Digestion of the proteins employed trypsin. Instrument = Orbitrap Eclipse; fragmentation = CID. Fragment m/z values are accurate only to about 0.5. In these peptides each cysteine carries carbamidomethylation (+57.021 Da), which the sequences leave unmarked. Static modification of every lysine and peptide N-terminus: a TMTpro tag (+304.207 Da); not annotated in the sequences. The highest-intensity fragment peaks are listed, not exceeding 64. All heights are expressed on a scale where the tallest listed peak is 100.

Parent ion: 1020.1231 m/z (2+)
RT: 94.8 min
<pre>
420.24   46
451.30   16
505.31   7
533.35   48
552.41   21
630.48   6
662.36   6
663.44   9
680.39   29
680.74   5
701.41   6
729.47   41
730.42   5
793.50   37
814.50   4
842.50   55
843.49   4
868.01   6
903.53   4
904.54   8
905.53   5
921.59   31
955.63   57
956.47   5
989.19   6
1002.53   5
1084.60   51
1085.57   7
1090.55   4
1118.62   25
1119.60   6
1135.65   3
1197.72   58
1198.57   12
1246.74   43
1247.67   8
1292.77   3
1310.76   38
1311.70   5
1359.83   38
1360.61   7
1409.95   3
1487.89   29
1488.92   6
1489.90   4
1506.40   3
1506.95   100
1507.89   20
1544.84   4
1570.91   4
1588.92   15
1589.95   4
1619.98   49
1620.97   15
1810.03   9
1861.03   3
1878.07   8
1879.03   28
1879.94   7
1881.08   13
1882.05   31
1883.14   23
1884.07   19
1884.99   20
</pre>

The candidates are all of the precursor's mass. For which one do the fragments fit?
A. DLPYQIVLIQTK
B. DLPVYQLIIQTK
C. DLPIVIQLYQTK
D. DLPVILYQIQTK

The answer is DLPVILYQIQTK, option D.

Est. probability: 0.99
Peak labels:
420.24	b1
451.30	y1
505.31	a2
533.35	b2
552.41	y2
630.48	b3
662.36	y3-H2O
663.44	y3-NH3
680.39	y3
701.41	a4
729.47	b4
730.42	b4 M+1
793.50	y4
814.50	a5
842.50	b5
843.49	b5 M+1
903.53	y5-H2O
904.54	y5-NH3
905.53	y5-NH3 M+1
921.59	y5
955.63	b6
956.47	b6 M+1
1084.60	y6
1085.57	y6 M+1
1118.62	b7
1119.60	b7 M+1
1197.72	y7
1198.57	y7 M+1
1246.74	b8
1247.67	b8 M+1
1292.77	y8-H2O
1310.76	y8
1311.70	y8 M+1
1359.83	b9
1409.95	y9
1487.89	b10
1506.95	y10
1507.89	y10 M+1
1570.91	b11-H2O
1588.92	b11
1589.95	b11 M+1
1619.98	y11
1620.97	y11 M+1